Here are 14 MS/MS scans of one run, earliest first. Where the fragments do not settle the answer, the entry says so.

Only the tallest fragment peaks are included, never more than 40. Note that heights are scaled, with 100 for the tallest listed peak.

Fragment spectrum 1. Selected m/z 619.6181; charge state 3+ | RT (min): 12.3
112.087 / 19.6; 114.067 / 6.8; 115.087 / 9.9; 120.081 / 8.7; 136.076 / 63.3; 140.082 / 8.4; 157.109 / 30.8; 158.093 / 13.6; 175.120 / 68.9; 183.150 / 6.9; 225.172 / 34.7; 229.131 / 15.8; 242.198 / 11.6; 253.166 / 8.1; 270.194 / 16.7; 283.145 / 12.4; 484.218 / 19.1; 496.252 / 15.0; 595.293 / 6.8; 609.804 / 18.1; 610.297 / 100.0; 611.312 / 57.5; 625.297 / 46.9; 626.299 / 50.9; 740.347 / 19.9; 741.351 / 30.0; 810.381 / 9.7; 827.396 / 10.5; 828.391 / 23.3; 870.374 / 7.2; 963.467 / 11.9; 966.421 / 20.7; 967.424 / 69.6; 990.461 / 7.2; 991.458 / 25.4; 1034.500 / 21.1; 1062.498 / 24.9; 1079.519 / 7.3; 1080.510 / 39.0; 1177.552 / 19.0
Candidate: YFNM(+15.99)SEHEEQKELR at M+1
Chance of being right: 30%
Also possible: none close
Measured neutral mass: 1855.832 Da (M+1 peak)
Interpreted peaks: 175.120: y1 | 157.109: y1-H2O | 158.093: y1-NH3 | 270.194: y2-H2O | 283.145: a2 | 112.087: R-NH3 immonium | 120.081: F immonium | 136.076: Y immonium

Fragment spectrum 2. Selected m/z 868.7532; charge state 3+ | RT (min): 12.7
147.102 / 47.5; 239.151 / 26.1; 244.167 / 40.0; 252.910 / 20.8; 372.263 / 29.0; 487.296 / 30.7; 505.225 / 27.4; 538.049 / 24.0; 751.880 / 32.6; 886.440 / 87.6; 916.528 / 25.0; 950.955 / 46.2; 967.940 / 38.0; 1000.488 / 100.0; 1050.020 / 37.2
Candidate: TSTNTVVEGPDSDERKDIGDDKPK at M+1
Chance of being right: 65%
Also possible: TSTN(+0.98)TVVEGPDSDERKDIGDDKPK (25%)
Protein: Mitochondrial inner membrane i-AAA protease supercomplex subunit YME1 (YME1, P32795); Residues: 717-740; Measured neutral mass: 2603.238 Da (M+1 peak)
Interpreted peaks for the leading candidate: 244.167: y2 | 372.263: y3 | 487.296: y4 | 751.880: y13++ | 886.440: y16++ | 950.955: y17++ | 1000.488: y18++ | 1050.020: y19++ | 505.225: b5

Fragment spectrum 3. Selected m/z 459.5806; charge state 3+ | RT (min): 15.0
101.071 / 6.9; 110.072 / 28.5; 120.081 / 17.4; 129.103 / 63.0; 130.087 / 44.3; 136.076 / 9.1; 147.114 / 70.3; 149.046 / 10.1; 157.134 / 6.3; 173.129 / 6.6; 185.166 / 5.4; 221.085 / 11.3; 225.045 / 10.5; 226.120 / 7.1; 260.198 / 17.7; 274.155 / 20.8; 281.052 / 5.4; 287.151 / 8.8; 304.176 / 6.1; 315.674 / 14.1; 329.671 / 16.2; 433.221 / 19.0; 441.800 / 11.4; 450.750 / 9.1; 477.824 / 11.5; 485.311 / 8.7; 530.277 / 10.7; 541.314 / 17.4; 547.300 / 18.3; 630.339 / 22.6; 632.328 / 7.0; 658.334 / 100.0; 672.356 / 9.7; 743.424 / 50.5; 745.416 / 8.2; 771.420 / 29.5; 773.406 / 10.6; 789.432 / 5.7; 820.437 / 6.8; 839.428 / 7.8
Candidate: TGKWGQLVEETK at M+1
Chance of being right: 65%
Also possible: none close
Measured neutral mass: 1375.720 Da (M+1 peak)
Interpreted peaks: 147.114: y1 | 530.277: b5 | 658.334: b6 | 329.671: b6++ | 771.420: b7 | 129.103: y1-H2O | 130.087: y1-NH3 | 630.339: a6 | 743.424: a7 | 101.071: Q immonium

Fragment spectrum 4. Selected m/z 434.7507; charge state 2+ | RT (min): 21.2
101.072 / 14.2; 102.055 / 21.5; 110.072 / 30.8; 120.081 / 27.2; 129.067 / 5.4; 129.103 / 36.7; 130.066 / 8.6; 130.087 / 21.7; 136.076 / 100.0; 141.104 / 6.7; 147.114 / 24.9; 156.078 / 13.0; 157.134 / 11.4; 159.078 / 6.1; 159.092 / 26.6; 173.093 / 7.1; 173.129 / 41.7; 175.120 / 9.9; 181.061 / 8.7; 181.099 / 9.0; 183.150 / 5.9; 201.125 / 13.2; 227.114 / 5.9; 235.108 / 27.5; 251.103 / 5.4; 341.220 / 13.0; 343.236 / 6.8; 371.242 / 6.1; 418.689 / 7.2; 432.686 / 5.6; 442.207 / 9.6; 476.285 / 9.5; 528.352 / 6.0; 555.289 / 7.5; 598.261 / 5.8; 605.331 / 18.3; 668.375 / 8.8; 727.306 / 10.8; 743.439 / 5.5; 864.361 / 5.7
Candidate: TVLLSQAH
Chance of being right: 90%
Also possible: none close
PTMs: none; Calculated monoisotopic mass: 867.4814 Da; Protein: Small ribosomal subunit protein mS29 (RSM23, Q01163); Residues: 157-164; Measured neutral mass: 867.487 Da; Termini: one end was not made by the enzyme; Order not shown by the fragments: T1-V2, S5-Q6
Interpreted peaks: 156.078: y1 | 227.114: y2 | 442.207: y4 | 555.289: y5 | 668.375: y6 | 201.125: b2 | 173.129: a2 | 101.072: Q immonium | 110.072: H immonium

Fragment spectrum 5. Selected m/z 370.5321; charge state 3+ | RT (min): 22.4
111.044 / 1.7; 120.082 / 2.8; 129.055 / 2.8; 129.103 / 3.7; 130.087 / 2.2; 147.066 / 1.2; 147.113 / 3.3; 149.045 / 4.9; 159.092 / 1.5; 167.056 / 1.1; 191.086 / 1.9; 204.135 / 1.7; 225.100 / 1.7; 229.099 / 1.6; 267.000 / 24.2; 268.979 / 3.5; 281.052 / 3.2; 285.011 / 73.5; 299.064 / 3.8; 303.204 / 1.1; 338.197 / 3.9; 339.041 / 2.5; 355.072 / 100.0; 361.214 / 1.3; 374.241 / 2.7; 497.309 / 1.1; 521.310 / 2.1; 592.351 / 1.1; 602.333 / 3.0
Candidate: SHPEVAWVGK
Chance of being right: 50%
Also possible: none close
Measured neutral mass: 1108.574 Da
Interpreted peaks: 147.113: y1 | 204.135: y2 | 303.204: y3 | 225.100: b2 | 129.103: y1-H2O | 130.087: y1-NH3 | 159.092: W immonium

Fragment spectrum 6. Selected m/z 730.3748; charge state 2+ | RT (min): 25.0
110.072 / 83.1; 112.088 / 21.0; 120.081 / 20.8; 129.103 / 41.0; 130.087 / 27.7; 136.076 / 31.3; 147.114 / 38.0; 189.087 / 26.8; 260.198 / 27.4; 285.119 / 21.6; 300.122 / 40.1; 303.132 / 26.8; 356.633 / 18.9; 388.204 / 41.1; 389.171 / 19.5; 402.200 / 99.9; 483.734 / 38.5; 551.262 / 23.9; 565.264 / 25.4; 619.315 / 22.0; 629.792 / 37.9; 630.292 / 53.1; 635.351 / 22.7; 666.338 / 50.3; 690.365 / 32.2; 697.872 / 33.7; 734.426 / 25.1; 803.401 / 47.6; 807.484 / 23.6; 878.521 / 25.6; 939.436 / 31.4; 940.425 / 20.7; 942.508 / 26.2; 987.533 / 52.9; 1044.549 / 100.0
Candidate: TSEAQAHVDIM(+15.99)LK at M+1
Chance of being right: 99%
Also possible: none close
PTMs: oxidation on M11; Calculated monoisotopic mass: 1457.7184 Da; Protein: Serine--tRNA ligase, mitochondrial (DIA4, P38705); Residues: 152-164; Measured neutral mass: 1458.735 Da (M+1 peak); Order not shown by the fragments: T1-S2, E3-A4, A6-H7, I10-M11
Interpreted peaks: 147.114: y1 | 260.198: y2 | 635.351: y5 | 734.426: y6 | 942.508: y8 | 189.087: b2 | 389.171: b4 | 939.436: b9 | 129.103: y1-H2O | 130.087: y1-NH3 | 878.521: y8-CH4SO | 300.122: b3-H2O | 697.872: precursor-CH4SO++ | 110.072: H immonium

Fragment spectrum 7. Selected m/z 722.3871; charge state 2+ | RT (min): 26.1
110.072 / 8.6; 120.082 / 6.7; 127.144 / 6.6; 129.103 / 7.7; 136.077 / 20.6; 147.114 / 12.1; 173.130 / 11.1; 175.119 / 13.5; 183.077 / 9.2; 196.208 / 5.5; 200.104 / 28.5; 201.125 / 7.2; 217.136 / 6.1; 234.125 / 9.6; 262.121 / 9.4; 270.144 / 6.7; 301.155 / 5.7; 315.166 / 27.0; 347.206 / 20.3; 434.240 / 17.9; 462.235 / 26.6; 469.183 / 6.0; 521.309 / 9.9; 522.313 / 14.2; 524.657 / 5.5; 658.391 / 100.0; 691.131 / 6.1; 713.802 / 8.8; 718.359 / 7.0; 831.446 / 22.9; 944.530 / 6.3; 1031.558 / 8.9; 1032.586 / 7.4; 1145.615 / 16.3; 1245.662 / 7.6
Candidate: AQVNSLIQQN(+0.98)TAR
Chance of being right: 98%
Also possible: none close
PTMs: deamidation on N10; Calculated monoisotopic mass: 1442.7478 Da; Protein: Mitochondrial escape protein 2 (YME2, P32843); Residues: 153-165; Measured neutral mass: 1442.760 Da; Order not shown by the fragments: A1-Q2, T11-A12
Interpreted peaks: 175.119: y1 | 347.206: y3 | 462.235: y4 | 718.359: y6 | 831.446: y7 | 944.530: y8 | 1031.558: y9 | 1145.615: y10 | 200.104: b2 | 183.077: b2-NH3 | 301.155: internal VNS

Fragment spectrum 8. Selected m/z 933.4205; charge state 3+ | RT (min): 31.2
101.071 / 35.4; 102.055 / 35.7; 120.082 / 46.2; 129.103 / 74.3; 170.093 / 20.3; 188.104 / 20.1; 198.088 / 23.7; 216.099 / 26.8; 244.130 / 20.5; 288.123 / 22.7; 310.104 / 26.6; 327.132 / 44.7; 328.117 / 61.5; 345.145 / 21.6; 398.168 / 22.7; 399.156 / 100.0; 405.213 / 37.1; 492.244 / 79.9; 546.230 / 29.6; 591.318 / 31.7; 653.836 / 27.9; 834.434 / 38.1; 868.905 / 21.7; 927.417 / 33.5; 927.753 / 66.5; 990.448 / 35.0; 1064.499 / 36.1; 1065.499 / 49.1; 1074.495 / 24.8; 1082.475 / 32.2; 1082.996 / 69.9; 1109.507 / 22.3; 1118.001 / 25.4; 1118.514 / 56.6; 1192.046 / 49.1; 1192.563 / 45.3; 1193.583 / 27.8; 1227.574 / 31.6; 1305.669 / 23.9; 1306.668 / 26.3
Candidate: no peptide assigned
Measured neutral mass: 2797.240 Da

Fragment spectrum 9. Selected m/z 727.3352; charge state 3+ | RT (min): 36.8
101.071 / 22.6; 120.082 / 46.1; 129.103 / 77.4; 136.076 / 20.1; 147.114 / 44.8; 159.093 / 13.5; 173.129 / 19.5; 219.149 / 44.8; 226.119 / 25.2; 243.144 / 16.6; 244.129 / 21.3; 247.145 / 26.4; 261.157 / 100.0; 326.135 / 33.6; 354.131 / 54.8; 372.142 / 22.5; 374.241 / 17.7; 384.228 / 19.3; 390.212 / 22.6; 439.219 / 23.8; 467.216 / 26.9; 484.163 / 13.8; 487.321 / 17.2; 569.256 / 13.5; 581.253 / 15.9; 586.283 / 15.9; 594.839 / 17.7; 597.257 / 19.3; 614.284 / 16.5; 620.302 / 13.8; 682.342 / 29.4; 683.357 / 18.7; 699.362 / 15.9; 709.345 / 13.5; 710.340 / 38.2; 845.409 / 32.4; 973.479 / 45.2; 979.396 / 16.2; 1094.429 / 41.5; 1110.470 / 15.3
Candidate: VFTRDPEQIDDDETEGWK
Chance of being right: 90%
Also possible: none close
PTMs: none; Calculated monoisotopic mass: 2178.9706 Da; Protein: Mitochondrial import inner membrane translocase subunit TIM44 (TIM44, Q01852); Residues: 401-418; Measured neutral mass: 2178.984 Da; Termini: one end was not made by the enzyme; Order not shown by the fragments: V1-F2, T3-E7, D11-E13, T14-E15, G16-W17
Interpreted peaks: 147.114: y1 | 390.212: y3 | 620.302: y5 | 979.396: y8 | 1094.429: y9 | 247.145: b2 | 845.409: b7 | 973.479: b8 | 129.103: y1-H2O | 219.149: a2 | 101.071: Q immonium | 120.082: F immonium | 159.093: W immonium

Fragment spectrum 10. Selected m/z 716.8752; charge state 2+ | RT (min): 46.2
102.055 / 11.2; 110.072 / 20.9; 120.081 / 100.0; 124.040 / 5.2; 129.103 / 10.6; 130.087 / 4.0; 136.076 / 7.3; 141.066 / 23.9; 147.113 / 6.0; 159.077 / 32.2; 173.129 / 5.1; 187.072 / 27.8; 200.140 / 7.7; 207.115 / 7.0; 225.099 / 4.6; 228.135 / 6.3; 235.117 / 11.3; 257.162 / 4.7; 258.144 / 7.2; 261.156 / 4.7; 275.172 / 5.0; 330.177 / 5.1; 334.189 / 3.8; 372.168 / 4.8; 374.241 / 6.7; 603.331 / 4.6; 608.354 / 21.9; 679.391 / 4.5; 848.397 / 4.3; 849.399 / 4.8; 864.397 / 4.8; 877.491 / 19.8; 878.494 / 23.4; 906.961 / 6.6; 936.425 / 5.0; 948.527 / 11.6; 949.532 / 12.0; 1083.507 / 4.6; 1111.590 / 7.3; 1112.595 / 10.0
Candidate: NLEKELSDLENK at M+1
Chance of being right: 55%
Also possible: none close
Measured neutral mass: 1431.736 Da (M+1 peak)
Interpreted peaks: 147.113: y1 | 261.156: y2 | 228.135: b2 | 129.103: y1-H2O | 130.087: y1-NH3 | 200.140: a2 | 102.055: E immonium

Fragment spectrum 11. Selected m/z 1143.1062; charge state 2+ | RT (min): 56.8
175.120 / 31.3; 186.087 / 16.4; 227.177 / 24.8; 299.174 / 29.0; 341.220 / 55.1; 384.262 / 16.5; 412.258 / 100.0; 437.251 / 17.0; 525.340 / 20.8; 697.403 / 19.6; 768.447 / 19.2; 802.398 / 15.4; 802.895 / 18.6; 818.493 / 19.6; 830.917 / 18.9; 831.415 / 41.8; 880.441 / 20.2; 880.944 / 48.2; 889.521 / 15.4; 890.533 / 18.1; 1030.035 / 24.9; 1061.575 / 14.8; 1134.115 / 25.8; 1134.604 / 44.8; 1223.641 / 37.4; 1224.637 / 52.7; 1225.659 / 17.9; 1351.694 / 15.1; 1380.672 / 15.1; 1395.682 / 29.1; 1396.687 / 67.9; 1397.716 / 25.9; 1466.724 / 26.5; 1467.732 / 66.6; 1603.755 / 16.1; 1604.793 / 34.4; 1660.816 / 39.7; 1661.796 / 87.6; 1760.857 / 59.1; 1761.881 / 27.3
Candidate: LINAIVGHAGDGNFHAFIVYR at M+1
Chance of being right: 98%
Also possible: none close
PTMs: none; Calculated monoisotopic mass: 2283.1913 Da; Protein: D-lactate dehydrogenase [cytochrome] 1, mitochondrial (DLD1, P32891); Residues: 484-504; Measured neutral mass: 2284.198 Da (M+1 peak); Order not shown by the fragments: G10-D11, G12-H15, F17-I18, V19-Y20
Interpreted peaks: 175.120: y1 | 437.251: y3 | 697.403: y5 | 768.447: y6 | 1223.641: y10 | 1395.682: y12 | 1466.724: y13 | 1603.755: y14 | 802.398: y14++ | 1660.816: y15 | 830.917: y15++ | 880.441: y16++ | 227.177: b2 | 341.220: b3 | 412.258: b4 | 525.340: b5 | 818.493: b8 | 889.521: b9 | 1061.575: b11 | 384.262: a4 | 186.087: internal NA | 299.174: internal INA | 802.895: y14++ isotope | 831.415: y15++ isotope | 880.944: y16++ isotope | 1224.637: y10 isotope | 1396.687: y12 isotope | 1467.732: y13 isotope

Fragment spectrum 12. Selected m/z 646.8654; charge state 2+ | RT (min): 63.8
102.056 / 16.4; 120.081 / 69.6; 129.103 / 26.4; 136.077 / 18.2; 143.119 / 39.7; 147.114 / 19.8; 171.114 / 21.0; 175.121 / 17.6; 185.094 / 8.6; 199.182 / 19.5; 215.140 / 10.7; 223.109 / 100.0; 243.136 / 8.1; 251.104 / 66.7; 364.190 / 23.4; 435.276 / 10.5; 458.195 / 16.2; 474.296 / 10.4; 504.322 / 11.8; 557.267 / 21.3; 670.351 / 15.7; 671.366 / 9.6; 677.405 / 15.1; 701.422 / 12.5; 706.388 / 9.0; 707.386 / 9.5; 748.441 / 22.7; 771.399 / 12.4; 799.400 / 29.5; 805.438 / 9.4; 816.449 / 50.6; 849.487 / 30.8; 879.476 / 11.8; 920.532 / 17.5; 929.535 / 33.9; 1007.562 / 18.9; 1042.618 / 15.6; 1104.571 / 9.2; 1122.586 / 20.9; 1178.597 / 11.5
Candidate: SYLLN(+0.98)NIDVLK
Chance of being right: 90%
Also possible: none close
PTMs: deamidation on N5; Calculated monoisotopic mass: 1291.7024 Da; Protein: Dynamin-like GTPase MGM1, mitochondrial (MGM1, P32266); Residues: 535-545; Measured neutral mass: 1291.716 Da; Order not shown by the fragments: S1-Y2, N6-I7, D8-L10
Interpreted peaks: 147.114: y1 | 474.296: y4 | 701.422: y6 | 816.449: y7 | 929.535: y8 | 1042.618: y9 | 251.104: b2 | 364.190: b3 | 129.103: y1-H2O | 223.109: a2 | 136.077: Y immonium

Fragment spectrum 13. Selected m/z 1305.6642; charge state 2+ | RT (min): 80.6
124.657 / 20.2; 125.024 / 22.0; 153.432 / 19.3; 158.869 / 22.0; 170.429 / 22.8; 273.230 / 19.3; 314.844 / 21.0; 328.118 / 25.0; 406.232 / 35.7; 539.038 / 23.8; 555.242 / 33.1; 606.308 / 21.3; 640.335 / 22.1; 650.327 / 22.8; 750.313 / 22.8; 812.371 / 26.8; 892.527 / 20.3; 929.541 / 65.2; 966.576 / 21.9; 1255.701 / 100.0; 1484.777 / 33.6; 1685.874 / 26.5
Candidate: AWPDDAGVLSLNDPQTPAELISATK at M+1
Chance of being right: 60%
Also possible: none close
Measured neutral mass: 2609.314 Da (M+1 peak)
Interpreted peaks: 406.232: y4 | 929.541: y9 | 1255.701: y12 | 1484.777: y14 | 812.371: b8 | 328.118: internal PDD

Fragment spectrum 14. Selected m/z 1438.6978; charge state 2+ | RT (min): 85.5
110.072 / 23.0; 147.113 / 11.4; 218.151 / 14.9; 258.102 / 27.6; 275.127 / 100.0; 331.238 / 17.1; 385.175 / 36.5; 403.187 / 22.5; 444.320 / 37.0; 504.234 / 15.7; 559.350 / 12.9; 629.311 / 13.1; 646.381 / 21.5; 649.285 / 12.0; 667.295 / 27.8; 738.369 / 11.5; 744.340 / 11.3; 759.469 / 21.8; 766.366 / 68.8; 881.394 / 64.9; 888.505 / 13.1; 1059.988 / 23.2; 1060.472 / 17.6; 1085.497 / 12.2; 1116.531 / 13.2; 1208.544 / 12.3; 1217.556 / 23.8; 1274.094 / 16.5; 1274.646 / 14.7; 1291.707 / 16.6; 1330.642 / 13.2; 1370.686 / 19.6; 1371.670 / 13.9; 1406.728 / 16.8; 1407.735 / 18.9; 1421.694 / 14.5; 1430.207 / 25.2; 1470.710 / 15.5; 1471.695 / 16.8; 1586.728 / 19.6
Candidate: HHQTYVN(+0.98)GFNTAVDQFQELSDLLAK
Chance of being right: 98%
Also possible: none close
PTMs: deamidation on N7; Calculated monoisotopic mass: 2875.3777 Da; Protein: Superoxide dismutase [Mn], mitochondrial (SOD2, P00447); Residues: 56-80; Measured neutral mass: 2875.381 Da; Order not shown by the fragments: G8-F9, N10-V13, Q15-Q17
Interpreted peaks: 147.113: y1 | 218.151: y2 | 331.238: y3 | 444.320: y4 | 559.350: y5 | 646.381: y6 | 759.469: y7 | 888.505: y8 | 1291.707: y11 | 1406.728: y12 | 275.127: b2 | 403.187: b3 | 504.234: b4 | 667.295: b5 | 766.366: b6 | 881.394: b7 | 1085.497: b9 | 385.175: b3-H2O | 649.285: b5-H2O | 1208.544: b21-NH3++ | 738.369: a6 | 1430.207: precursor-NH3++ | 110.072: H immonium | 1407.735: y12 isotope

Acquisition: Source species: Saccharomyces cerevisiae. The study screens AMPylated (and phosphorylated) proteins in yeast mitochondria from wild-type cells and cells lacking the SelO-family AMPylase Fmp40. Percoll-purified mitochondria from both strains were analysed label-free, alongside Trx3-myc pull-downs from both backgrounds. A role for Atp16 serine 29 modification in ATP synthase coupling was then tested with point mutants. Conditions of this sample: material: mitochondria; genotype: fmp40 deletion; method: Orbitrap Exploris 480, DDA positive mode. Cleavage enzyme: trypsin. Dissociation method: HCD.